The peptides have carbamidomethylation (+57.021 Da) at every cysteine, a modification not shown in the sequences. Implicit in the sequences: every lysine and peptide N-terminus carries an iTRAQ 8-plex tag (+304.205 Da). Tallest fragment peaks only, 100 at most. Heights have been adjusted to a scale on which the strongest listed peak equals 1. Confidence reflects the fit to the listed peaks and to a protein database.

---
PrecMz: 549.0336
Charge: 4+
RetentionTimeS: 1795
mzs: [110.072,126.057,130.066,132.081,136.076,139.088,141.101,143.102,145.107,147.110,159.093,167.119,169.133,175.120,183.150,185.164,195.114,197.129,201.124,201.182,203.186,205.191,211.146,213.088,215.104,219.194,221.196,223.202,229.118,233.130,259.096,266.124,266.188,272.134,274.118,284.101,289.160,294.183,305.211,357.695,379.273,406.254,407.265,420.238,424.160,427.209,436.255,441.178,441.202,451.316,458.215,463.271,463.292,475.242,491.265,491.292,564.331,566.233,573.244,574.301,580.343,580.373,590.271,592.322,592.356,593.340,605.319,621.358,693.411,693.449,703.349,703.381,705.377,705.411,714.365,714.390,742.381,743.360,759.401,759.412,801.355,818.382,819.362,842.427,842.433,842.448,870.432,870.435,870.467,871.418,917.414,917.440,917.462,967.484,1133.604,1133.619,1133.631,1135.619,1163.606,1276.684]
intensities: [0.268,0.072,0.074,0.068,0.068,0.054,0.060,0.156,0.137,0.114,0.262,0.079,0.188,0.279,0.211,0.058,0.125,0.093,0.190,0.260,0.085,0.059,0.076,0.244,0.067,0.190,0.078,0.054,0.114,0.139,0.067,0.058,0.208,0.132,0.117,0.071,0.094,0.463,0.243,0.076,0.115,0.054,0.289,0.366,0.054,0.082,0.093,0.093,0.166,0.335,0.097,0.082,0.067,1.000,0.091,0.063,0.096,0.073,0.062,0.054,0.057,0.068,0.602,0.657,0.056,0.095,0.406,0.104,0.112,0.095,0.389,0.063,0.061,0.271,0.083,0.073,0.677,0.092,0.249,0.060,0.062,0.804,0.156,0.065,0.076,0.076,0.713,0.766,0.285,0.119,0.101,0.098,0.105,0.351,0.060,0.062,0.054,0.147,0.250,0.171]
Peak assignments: 110.072 = Imm-H, 159.093 = Imm-W, 167.119 = internal-PP-CO, 169.133 = internal-PV-CO, 175.120 = y1, 195.114 = internal-PP, 197.129 = internal-PV, 201.124 = internal-DL-CO, 215.104 = internal-VD, 229.118 = internal-DL, 266.124 = internal-HQ, 272.134 = y2-NH3, 289.160 = y2, 305.211 = whole tag, 407.265 = internal-PPVL, 420.238 = b1, 427.209 = b5-NH3++, 458.215 = y3-NH3, 475.242 = y3, 573.244 = y4-NH3, 590.271 = y4, 605.319 = b3, 621.358 = internal-PPVLVD, 703.349 = y5, 742.381 = b4, 801.355 = y6-NH3, 818.382 = y6, 870.435 = b5, 917.440 = y7, 967.484 = b6, 1135.619 = a8, 1163.606 = b8, 1276.684 = b9
Ranked matches:
#1 N[Deamidated]ANHQPPVLVDLDWNR 0.98
Modified residues: deamidation on N1
Formula: C90[13C]7H149N28[15N]O29
Monoisotopic mass: 2192.1281 Da
Share of listed intensity explained: 51%

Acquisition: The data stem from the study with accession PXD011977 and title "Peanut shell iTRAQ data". Organism: Arachis hypogaea. Recorded for this sample: run type: fraction series; material: shell; extract: high-pH reversed-phase peptide fraction; itraq channels: mixed treatment conditions. The proteins were cleaved with trypsin. MS/MS acquired on TripleTOF 5600.